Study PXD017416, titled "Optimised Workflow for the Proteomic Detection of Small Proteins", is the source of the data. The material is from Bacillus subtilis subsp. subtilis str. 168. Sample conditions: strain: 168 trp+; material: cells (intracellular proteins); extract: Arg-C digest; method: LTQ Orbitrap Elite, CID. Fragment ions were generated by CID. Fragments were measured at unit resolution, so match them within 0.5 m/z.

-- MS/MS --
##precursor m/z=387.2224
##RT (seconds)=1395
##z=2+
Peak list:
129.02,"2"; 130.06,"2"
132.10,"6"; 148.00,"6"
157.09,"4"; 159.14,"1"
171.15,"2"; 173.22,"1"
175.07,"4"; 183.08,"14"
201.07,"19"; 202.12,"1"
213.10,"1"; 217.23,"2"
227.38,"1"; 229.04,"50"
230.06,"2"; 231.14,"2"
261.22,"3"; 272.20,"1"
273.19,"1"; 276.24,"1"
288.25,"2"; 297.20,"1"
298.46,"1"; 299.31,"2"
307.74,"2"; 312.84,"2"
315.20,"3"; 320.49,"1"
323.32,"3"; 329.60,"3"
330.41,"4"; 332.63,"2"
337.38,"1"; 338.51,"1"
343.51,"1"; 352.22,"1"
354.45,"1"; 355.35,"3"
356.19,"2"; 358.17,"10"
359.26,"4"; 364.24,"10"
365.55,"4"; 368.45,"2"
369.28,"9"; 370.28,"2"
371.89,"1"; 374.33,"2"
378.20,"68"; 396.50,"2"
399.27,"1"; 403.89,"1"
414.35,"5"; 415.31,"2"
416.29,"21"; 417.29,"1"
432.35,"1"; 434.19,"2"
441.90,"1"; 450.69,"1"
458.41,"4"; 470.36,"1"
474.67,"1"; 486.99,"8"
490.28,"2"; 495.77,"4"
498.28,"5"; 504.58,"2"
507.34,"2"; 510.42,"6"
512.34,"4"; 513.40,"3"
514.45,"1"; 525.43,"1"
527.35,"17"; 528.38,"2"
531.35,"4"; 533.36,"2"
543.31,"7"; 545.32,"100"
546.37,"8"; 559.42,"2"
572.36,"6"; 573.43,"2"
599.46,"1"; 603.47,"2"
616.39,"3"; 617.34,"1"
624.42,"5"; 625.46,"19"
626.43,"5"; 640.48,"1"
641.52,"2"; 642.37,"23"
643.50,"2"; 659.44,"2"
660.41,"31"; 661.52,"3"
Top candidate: LDEGKVL [99%]
Chemical formula: C34H60N8O12
Calculated mass: 772.4331 Da
Explained intensity: 62%
Source protein: General stress protein 17M (yflT, P80241)
Residues: 96-102
Taxon: Bacillus subtilis
Termini: one end was not made by the enzyme
Residues the ladder does not order: none
Fragment ions:
m/z 132.10: y_1
m/z 201.07: a_2
m/z 229.04: b_2
m/z 231.14: y_2
m/z 358.17: b_3
m/z 359.26: y_3
m/z 378.20: precursor-18^2
m/z 416.29: y_4
m/z 417.29: y_4 M+1
m/z 527.35: y_5-18
m/z 543.31: b_5
m/z 545.32: y_5
m/z 546.37: y_5 M+1
m/z 624.42: b_6-18
m/z 642.37: b_6
m/z 643.50: b_6 M+1
m/z 660.41: y_6
m/z 661.52: y_6 M+1